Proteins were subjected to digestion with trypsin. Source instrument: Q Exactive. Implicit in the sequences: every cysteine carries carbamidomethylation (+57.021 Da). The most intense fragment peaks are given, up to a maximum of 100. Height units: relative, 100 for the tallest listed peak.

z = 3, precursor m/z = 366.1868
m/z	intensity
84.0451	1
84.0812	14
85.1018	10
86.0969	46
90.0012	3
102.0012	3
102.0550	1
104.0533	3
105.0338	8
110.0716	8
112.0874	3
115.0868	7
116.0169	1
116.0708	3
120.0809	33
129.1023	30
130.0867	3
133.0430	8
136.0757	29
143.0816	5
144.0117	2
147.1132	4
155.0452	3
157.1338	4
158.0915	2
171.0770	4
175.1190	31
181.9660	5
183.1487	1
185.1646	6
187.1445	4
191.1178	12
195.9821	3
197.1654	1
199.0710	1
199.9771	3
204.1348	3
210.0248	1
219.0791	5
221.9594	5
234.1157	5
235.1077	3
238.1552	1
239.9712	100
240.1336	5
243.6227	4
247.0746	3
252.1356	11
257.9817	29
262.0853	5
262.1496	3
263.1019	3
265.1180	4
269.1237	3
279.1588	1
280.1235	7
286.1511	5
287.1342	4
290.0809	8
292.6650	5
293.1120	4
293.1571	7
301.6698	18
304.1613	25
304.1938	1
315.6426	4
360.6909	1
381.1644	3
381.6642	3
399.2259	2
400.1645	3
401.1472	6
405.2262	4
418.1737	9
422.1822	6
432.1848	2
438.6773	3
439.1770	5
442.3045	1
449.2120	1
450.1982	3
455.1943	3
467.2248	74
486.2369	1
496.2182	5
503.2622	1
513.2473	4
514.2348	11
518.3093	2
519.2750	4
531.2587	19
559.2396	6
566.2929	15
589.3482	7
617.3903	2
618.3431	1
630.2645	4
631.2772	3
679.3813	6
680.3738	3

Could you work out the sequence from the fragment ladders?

The precursor has m/z 366.1868 and charge 3+, which gives a neutral mass of 1095.539 Da.

y series, reading in from the C-terminus, initial value water plus a proton (19.018):
y1 175.1190: +156.1012 = R
y2 304.1613: +129.0423 = E
y3 467.2248: +163.0635 = Y
y4 566.2929: +99.0681 = V
y5 679.3813: +113.0884 = L/I
What is left from the last y ion to MH+: 417.16 = an open gap

b ladder (N-terminus first), start = proton (1.007):
b2 290.0809: +289.0736 = a gap (could be C(+57.02) + E, in either order)
b3 418.1737: +128.0928 = K
b4 531.2587: +113.0850 = L/I

That gives [gap 289.0736]KLVYER; these steps do not settle the rest. Each L may be isoleucine.

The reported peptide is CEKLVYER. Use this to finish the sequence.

Gap 289.0736 -> C[Carbamidomethyl]E (289.073)
Peptide mass: 1095.538 Da (calculated).

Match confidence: 0.99
What each peak is: [(84.0451, "imm E-H2O"), (84.0812, "imm K-NH3"), (86.0969, "imm L/I"), (102.0550, "imm E"), (112.0874, "imm R-NH3"), (133.0430, "a1"), (136.0757, "imm Y"), (158.0915, "y1-NH3"), (175.1190, "y1"), (234.1157, "y3++"), (262.0853, "a2"), (286.1511, "y2-H2O"), (287.1342, "y2-NH3"), (290.0809, "b2"), (304.1613, "y2"), (400.1645, "b3-H2O"), (401.1472, "b3-NH3"), (418.1737, "b3"), (449.2120, "y3-H2O"), (450.1982, "y3-NH3"), (467.2248, "y3"), (503.2622, "a4"), (513.2473, "b4-H2O"), (514.2348, "b4-NH3"), (531.2587, "b4"), (566.2929, "y4"), (679.3813, "y5")]